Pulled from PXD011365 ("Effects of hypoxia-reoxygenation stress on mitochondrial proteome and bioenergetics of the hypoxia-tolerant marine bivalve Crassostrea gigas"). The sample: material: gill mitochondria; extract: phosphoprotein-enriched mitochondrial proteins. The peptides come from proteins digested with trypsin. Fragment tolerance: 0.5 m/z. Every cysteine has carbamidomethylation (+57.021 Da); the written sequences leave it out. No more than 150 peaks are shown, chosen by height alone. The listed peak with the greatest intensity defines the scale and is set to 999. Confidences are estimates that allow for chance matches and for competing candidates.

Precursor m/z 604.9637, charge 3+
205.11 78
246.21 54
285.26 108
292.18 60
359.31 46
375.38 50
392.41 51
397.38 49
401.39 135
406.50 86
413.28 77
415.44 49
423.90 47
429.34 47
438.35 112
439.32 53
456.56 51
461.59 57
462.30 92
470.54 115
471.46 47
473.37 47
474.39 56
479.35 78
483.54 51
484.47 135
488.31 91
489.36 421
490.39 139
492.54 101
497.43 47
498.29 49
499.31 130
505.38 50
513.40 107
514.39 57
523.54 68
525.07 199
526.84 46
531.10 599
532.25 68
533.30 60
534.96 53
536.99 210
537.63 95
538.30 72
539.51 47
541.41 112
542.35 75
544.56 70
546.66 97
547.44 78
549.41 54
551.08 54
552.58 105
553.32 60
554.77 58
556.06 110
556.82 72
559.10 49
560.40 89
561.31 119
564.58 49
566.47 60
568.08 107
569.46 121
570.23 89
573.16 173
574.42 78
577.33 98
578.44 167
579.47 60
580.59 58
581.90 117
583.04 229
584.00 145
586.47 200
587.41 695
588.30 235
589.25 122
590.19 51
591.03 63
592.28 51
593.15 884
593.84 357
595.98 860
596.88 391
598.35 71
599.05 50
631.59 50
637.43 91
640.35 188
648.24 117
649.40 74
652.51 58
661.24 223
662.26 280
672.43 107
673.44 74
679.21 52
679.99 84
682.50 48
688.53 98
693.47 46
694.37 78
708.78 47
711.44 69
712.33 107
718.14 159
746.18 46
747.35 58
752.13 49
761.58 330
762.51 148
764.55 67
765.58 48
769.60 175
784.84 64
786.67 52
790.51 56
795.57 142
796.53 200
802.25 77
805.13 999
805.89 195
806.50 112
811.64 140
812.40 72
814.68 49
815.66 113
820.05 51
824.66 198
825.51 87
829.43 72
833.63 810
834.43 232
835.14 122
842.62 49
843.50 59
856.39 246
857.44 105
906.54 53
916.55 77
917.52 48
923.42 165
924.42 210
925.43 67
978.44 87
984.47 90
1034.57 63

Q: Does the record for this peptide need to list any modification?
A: Nope.

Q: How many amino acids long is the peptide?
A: The peptide has 16 residues.

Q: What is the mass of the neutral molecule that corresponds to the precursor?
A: 1811.869 Da; that is (m/z − 1.00728) times 3.

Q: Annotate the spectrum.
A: {"805.13": "y14²⁺", "593.15": "y10²⁺", "833.63": "y15²⁺", "587.41": "b11²⁺", "761.58": "y13²⁺", "856.39": "y7", "661.24": "y11²⁺", "640.35": "y5", "718.14": "y12²⁺", "438.35": "y3", "712.33": "b7-H2O", "857.44": "y7 M+1", "688.53": "b13²⁺", "984.47": "y8", "205.11": "b2", "829.43": "b8", "292.18": "b3", "553.32": "y4"}

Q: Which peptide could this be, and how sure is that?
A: FGSSLHTVQSESDYKK [very strong, 99%]

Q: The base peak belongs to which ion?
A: For m/z 805.13, the assignment is y14²⁺: the last 14 residues (SSLHTVQSESDYKK), charge 2+.

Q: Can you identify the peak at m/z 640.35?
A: The peak at m/z 640.35 comes from y5, that is, the last 5 residues (SDYKK), charge 1+.